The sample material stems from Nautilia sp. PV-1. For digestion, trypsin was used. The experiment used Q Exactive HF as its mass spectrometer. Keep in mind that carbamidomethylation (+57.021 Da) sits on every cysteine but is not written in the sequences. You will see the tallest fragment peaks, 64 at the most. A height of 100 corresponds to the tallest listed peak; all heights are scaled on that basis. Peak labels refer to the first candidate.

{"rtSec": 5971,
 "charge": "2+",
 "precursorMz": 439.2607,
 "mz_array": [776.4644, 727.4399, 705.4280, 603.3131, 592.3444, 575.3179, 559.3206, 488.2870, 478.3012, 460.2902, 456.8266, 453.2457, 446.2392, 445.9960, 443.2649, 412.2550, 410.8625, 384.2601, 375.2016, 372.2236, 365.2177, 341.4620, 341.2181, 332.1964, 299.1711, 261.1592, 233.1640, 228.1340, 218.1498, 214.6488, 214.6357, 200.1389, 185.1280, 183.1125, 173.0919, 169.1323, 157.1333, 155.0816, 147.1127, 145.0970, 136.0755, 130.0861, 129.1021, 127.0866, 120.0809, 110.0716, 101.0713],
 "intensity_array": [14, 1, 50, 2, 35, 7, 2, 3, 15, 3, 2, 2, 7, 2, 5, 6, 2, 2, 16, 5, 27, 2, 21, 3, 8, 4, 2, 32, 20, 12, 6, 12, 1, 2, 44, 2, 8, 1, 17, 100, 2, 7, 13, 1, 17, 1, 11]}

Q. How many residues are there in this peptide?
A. 8 residues long.

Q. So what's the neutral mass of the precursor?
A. 876.507 Da, obtained as 2 × (m/z − 1.00728).

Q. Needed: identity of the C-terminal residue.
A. Lysine, K.

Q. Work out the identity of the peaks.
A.
147.1127,y1 +K
218.1498,y2 +A
365.2177,y3 +F
478.3012,y4 +L
592.3444,y5 +N
705.4280,y6 +L
776.4644,y7 +A
173.0919,b2 +TA
129.1021,y1-H2O
130.0861,y1-NH3
200.1389,y2-H2O
460.2902,y4-H2O
575.3179,y5-NH3
155.0816,b2-H2O
145.0970,a2
157.1333,internal AL-CO
185.1280,internal AL
228.1340,internal LN
233.1640,internal LF-CO
261.1592,internal LF
299.1711,internal ALN
332.1964,internal LFA
341.2181,internal LNL
375.2016,internal NLF
412.2550,internal ALNL
446.2392,internal NLFA
488.2870,internal LNLF
120.0809,Imm-F

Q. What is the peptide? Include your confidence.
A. TALNLFAK
P(correct): 99%